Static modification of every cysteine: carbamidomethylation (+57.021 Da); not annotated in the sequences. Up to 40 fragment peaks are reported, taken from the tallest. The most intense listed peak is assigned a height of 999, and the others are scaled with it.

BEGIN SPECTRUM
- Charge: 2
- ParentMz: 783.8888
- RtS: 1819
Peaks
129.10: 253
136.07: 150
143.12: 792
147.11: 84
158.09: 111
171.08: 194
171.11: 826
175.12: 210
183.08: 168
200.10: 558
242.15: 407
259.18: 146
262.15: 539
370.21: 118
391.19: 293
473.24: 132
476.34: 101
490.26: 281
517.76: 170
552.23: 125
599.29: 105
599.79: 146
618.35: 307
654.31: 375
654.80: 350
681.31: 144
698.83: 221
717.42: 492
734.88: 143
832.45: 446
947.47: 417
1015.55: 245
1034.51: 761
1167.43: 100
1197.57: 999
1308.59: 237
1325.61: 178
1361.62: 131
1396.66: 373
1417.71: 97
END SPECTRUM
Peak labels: 175.12 -> y1, 262.15 -> y2, 391.19 -> y3, 490.26 -> y4, 618.35 -> y5, 717.42 -> y6, 832.45 -> y7, 947.47 -> y8, 1034.51 -> y9, 517.76 -> y9++, 1197.57 -> y10, 599.29 -> y10++, 1325.61 -> y11, 1396.66 -> y12, 698.83 -> y12++, 171.11 -> b2, 242.15 -> b3, 370.21 -> b4, 158.09 -> y1-NH3, 1308.59 -> y11-NH3, 654.31 -> y11-H2O++, 654.80 -> y11-NH3++, 143.12 -> a2, 200.10 -> int. AQ, 136.07 -> immonium Y, 599.79 -> y10++ M+1
Top hit: AVAQYSDDVKVESR (prob. 99%)
Bond coverage: 12 of 13
Protein match: Collagen alpha-3(VI) chain (COL6A3, P12111)
Measured neutral mass: 1565.763 Da

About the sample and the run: The origin of the sample is Homo sapiens. The method of fragmentation was HCD.